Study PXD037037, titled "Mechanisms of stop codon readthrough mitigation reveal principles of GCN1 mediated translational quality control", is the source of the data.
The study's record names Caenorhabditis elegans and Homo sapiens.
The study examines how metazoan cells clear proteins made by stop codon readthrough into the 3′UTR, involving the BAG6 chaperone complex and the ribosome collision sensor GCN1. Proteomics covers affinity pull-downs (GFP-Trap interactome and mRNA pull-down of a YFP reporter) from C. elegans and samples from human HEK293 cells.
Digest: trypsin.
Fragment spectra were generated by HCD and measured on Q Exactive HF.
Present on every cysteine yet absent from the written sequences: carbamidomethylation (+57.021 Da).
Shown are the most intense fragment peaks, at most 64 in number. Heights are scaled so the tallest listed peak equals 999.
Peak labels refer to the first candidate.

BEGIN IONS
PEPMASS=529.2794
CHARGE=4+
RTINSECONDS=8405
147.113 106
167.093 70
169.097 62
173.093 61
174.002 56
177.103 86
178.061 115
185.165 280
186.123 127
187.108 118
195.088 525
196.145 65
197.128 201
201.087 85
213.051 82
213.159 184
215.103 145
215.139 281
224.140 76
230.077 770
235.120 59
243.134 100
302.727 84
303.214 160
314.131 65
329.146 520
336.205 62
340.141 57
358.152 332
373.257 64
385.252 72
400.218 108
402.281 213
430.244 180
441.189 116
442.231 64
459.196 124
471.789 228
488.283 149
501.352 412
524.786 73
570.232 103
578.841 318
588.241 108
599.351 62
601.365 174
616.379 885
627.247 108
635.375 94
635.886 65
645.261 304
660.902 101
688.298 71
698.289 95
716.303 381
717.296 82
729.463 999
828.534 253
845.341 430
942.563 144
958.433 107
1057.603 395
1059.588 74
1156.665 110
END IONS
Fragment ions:
147.113	y1
303.214	y2
402.281	y3
501.352	y4
616.379	y5
729.463	y6
828.534	y7
942.563	y8
471.789	y8²⁺
1057.603	y9
1156.665	y10
578.841	y10²⁺
635.375	y11²⁺
195.088	b2
358.152	b3
459.196	b4
588.241	b5
645.261	b6
716.303	b7
845.341	b8
958.433	b9
385.252	y3-NH3
599.351	y5-NH3
340.141	b3-H2O
441.189	b4-H2O
570.232	b5-H2O
627.247	b6-H2O
314.131	b6-H2O²⁺
698.289	b7-H2O
167.093	a2
173.093	internal-AE-CO
185.165	internal-LV-CO
187.108	internal-VD-CO
201.087	internal-AE
213.159	internal-LV
215.103	internal-VD
215.139	internal-EL-CO
230.077	internal-DN
243.134	internal-EL
329.146	internal-VDN
442.231	internal-LVDN
Candidate sequences:
#1 GHYTEGAELVDNVLDVVRK	99%
Chemical formula: C92H148N26O31; Calculated mass: 2113.0804 Da; Precursor error: +3.8 ppm; Intensity explained: 82%; Backbone bonds with an ion: 17 of 18; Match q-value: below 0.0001; Observed mass: 2113.088 Da; Order taken from the database: G1-H2